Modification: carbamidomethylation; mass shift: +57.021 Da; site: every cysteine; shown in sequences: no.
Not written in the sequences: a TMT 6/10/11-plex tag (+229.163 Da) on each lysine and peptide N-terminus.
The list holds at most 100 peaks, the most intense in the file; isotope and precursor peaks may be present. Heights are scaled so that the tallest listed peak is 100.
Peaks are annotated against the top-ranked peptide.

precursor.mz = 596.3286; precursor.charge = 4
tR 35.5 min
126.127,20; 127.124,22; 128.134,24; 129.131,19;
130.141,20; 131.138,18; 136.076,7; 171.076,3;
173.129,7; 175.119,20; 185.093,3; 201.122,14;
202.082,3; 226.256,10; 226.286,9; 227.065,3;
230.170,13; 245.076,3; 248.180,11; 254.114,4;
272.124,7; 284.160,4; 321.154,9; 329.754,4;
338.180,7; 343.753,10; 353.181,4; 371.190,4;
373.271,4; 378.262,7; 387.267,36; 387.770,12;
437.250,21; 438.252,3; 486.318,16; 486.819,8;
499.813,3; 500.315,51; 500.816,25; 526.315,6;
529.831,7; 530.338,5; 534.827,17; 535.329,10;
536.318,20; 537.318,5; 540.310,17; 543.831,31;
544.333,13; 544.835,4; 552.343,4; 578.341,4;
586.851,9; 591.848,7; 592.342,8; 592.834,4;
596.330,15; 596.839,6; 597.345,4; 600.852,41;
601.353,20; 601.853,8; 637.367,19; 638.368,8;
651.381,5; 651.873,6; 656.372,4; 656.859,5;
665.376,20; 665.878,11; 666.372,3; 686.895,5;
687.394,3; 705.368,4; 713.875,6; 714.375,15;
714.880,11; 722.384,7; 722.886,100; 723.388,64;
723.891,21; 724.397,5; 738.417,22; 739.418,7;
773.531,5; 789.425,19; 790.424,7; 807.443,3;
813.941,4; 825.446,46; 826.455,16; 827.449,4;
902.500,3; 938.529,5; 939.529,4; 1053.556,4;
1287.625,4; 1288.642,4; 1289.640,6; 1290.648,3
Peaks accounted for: 175.119: y1 +R; 338.180: y2 +Y; 437.250: y3 +V; 536.318: y4 +V; 637.367: y5 +T; 738.417: y6 +T; 825.446: y7 +S; 938.529: y8 +I; 1053.556: y9 +D; 343.753: b2^2+ +KV; 773.531: b3 +S; 387.267: b3^2+; 500.315: b5^2+ +PE; 543.831: b6^2+ +S; 600.852: b7^2+ +N; 665.376: b8^2+ +E; 722.886: b9^2+ +D; 321.154: y2-NH3; 807.443: y7-H2O; 378.262: b3-H2O^2+; 534.827: b6-H2O^2+; 591.848: b7-H2O^2+; 592.342: b7-NH3^2+; 656.372: b8-H2O^2+; 656.859: b8-NH3^2+; 714.375: b9-NH3^2+; 813.941: b11-H2O^2+; 596.330: prec^4+; 173.129: internal IS-CO; 185.093: internal SP; 201.122: internal IS; 202.082: internal SN; 227.065: internal ED-H2O; 245.076: internal ED; 284.160: internal VSP; 136.076: immonium Y; 230.170: whole tag; 126.127: reporter ion; 127.124: reporter ion; 128.134: reporter ion; 129.131: reporter ion; 130.141: reporter ion; 131.138: reporter ion; 387.770: b3^2+ M+1; 438.252: y3 M+1; 500.816: b5^2+ M+1; 535.329: b6-H2O^2+ M+1; 537.318: y4 M+1; 544.333: b6^2+ M+1; 544.835: b6^2+ M+2; 601.353: b7^2+ M+1; 601.853: b7^2+ M+2; 638.368: y5 M+1; 665.878: b8^2+ M+1; 714.880: b9-NH3^2+ M+1; 723.388: b9^2+ M+1; 723.891: b9^2+ M+2; 724.397: b9^2+ M+3; 739.418: y6 M+1; 826.455: y7 M+1; 939.529: y8 M+1
First choice: KVSPESNEDISTTVVYR
Match confidence: 99%
Chemical formula: C98[13C]8H174N24[15N]2O35 | Explained intensity: 80% | Protein match: Isoform 3 of Glutaminase kidney isoform, mitochondrial (GLS, O94925-3) | Residues: 574-590

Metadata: The sample is from Homo sapiens. Proteins were proteolysed with trypsin. Spectra from Orbitrap Fusion, fragmentation method HCD.